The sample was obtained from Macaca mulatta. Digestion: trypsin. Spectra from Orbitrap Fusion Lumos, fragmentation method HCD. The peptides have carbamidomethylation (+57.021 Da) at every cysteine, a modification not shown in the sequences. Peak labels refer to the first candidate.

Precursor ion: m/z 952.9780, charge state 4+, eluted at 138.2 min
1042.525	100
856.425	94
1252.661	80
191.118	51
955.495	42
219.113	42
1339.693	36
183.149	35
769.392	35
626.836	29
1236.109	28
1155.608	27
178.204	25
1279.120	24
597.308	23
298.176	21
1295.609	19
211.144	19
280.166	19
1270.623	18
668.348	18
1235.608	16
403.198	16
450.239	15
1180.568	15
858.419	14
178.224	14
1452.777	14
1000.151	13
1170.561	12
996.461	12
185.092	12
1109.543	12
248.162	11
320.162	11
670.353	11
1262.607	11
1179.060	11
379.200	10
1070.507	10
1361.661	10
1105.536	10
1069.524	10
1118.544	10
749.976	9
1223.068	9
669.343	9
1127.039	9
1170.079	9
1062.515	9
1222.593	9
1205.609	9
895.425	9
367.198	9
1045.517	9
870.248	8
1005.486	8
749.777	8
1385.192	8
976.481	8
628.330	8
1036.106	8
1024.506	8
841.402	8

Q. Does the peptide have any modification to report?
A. No modifications to list.

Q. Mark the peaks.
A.
  1042.525 y10
  856.425 y8
  1252.661 y12
  191.118 a2
  955.495 y9
  219.113 b2
  1339.693 y13
  183.149 int. PL-CO
  769.392 y7
  626.836 y12^2+
  1236.109 b21^2+ isotope
  1155.608 y11
  1279.120 b22^2+
  597.308 y5
  298.176 int. LSP
  1295.609 b11
  211.144 int. PL
  280.166 int. LSP-H2O
  1270.623 b22-NH3^2+
  668.348 y6
  1235.608 b21^2+
  403.198 b4-H2O
  450.239 y4
  1180.568 b10
  1452.777 y14
  1170.561 b20-NH3^2+
  996.461 b8
  185.092 int. SP
  1109.543 b9
  248.162 y2
  320.162 b3
  670.353 y13^2+
  1179.060 b20^2+
  379.200 y3
  1105.536 b19^2+
  1205.609 y22-NH3^2+
  1024.506 y10-H2O

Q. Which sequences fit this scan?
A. FATTFYQHLADSKNDKDNIFLSPLSVSTAFAMTK
Est. probability: 99%

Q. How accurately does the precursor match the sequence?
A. Theory gives m/z 952.9777; the error is then +0.3 ppm.